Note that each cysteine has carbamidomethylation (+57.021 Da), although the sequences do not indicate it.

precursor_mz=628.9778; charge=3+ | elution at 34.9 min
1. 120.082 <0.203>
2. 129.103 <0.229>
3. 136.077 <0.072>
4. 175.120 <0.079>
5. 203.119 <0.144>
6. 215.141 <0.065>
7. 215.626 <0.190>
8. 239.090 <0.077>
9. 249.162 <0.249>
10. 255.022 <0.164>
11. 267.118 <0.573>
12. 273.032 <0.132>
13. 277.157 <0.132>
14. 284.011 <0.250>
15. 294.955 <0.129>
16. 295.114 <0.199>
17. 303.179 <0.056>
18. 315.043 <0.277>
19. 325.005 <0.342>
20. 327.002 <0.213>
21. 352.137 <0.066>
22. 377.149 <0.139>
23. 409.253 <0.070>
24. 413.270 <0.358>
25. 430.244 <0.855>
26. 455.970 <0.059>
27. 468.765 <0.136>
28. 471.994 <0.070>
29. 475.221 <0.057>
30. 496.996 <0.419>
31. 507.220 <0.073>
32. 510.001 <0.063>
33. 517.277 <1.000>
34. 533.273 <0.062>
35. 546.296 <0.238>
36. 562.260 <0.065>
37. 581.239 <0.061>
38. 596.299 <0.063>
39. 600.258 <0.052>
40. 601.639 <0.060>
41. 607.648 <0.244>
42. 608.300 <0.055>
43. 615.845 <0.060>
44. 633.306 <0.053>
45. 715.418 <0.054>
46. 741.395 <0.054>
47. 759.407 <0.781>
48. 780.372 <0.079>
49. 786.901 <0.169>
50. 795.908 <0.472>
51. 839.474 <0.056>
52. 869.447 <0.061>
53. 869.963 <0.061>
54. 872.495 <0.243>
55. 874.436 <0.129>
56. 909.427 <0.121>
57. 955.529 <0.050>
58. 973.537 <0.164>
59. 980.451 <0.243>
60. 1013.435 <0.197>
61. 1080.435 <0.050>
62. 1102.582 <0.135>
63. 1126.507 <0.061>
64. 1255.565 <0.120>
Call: M[Oxidation]FGSSEKETIELSPTGR
Est. probability: 99%
Theoretical neutral mass: 1883.8935 Da
Explained intensity: 53%
Bond coverage: 12 of 16
Species: Homo sapiens
Residues whose order the peaks leave open: S4-E6, P14-G16
Fragment assignments:
1. 120.082 <0.203> = immonium F
2. 129.103 <0.229> = unassigned
3. 136.077 <0.072> = unassigned
4. 175.120 <0.079> = y1
5. 203.119 <0.144> = unassigned
6. 215.141 <0.065> = internal-TI
7. 215.626 <0.190> = y4^2+
8. 239.090 <0.077> = unassigned
9. 249.162 <0.249> = unassigned
10. 255.022 <0.164> = unassigned
11. 267.118 <0.573> = a2
12. 273.032 <0.132> = unassigned
13. 277.157 <0.132> = unassigned
14. 284.011 <0.250> = unassigned
15. 294.955 <0.129> = unassigned
16. 295.114 <0.199> = b2
17. 303.179 <0.056> = unassigned
18. 315.043 <0.277> = unassigned
19. 325.005 <0.342> = unassigned
20. 327.002 <0.213> = unassigned
21. 352.137 <0.066> = b3
22. 377.149 <0.139> = unassigned
23. 409.253 <0.070> = unassigned
24. 413.270 <0.358> = unassigned
25. 430.244 <0.855> = y4
26. 455.970 <0.059> = unassigned
27. 468.765 <0.136> = unassigned
28. 471.994 <0.070> = unassigned
29. 475.221 <0.057> = unassigned
30. 496.996 <0.419> = unassigned
31. 507.220 <0.073> = b9^2+
32. 510.001 <0.063> = unassigned
33. 517.277 <1.000> = y5
34. 533.273 <0.062> = unassigned
35. 546.296 <0.238> = unassigned
36. 562.260 <0.065> = unassigned
37. 581.239 <0.061> = unassigned
38. 596.299 <0.063> = unassigned
39. 600.258 <0.052> = unassigned
40. 601.639 <0.060> = unassigned
41. 607.648 <0.244> = precursor-CH4SO^3+
42. 608.300 <0.055> = unassigned
43. 615.845 <0.060> = y11^2+
44. 633.306 <0.053> = unassigned
45. 715.418 <0.054> = unassigned
46. 741.395 <0.054> = y7-H2O
47. 759.407 <0.781> = y7
48. 780.372 <0.079> = unassigned
49. 786.901 <0.169> = y15-H2O^2+
50. 795.908 <0.472> = y15^2+
51. 839.474 <0.056> = unassigned
52. 869.447 <0.061> = y16^2+
53. 869.963 <0.061> = unassigned
54. 872.495 <0.243> = y8
55. 874.436 <0.129> = unassigned
56. 909.427 <0.121> = unassigned
57. 955.529 <0.050> = y9-H2O
58. 973.537 <0.164> = y9
59. 980.451 <0.243> = unassigned
60. 1013.435 <0.197> = b9
61. 1080.435 <0.050> = unassigned
62. 1102.582 <0.135> = y10
63. 1126.507 <0.061> = b10
64. 1255.565 <0.120> = b11

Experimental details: The sample originates from Homo sapiens. The experiment used HCD for fragmentation.